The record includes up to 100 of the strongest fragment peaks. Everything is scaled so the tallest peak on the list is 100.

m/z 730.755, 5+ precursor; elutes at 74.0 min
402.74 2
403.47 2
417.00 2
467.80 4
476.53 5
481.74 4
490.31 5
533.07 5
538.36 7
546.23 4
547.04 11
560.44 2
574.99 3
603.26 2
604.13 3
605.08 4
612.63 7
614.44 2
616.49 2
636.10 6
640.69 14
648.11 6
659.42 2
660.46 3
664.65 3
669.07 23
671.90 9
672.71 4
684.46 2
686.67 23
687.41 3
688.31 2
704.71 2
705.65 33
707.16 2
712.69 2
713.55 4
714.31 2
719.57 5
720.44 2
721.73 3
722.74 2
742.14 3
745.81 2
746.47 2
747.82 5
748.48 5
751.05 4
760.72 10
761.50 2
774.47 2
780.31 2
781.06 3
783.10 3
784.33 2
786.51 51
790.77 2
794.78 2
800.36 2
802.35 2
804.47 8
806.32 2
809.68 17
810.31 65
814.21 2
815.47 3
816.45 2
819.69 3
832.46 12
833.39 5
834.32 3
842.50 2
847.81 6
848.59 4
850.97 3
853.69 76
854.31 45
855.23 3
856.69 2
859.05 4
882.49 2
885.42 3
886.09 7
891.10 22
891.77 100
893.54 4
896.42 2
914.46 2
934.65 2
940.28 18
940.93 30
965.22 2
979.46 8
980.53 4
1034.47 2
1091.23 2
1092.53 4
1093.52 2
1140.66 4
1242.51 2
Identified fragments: 686.67 [y_12 2+], 671.90 [y_17 3+], 786.51 [y_20 3+ +DEV], 809.68 [y_21 3+ +A], 853.69 [y_22 3+ +M], 891.10 [y_23 3+ +L], 940.28 [y_24 3+ +F], 832.46 [b_7], 979.46 [b_8 +F], 1092.53 [b_9 +L], 547.04 [b_9 2+], 705.65 [b_12 2+ +MAD], 804.47 [a_7], 833.39 [b_7 isotope], 980.53 [b_8 isotope], 1093.52 [b_9 isotope]
Match: FAKEENLFLMADEVYQHNVYAEGSAFHSFKK
Match confidence: 90%
Next best: nothing close
Mods: none | Theoretical neutral mass: 3648.7348 Da | Explained intensity: 37% | Bond coverage: 8 of 30 | Source protein: alanine transaminase (CGI_10016485, K1QAF3) | Protein positions: 258-288 | Species: Magallana gigas | Precursor neutral mass: 3648.739 Da

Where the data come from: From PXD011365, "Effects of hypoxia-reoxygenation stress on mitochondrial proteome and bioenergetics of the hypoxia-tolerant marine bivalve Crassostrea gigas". The biological source of the sample is Magallana gigas. Recorded for this sample: material: gill mitochondria. For digestion, trypsin was used. These are CID spectra. Fragment m/z values are accurate only to about 0.5.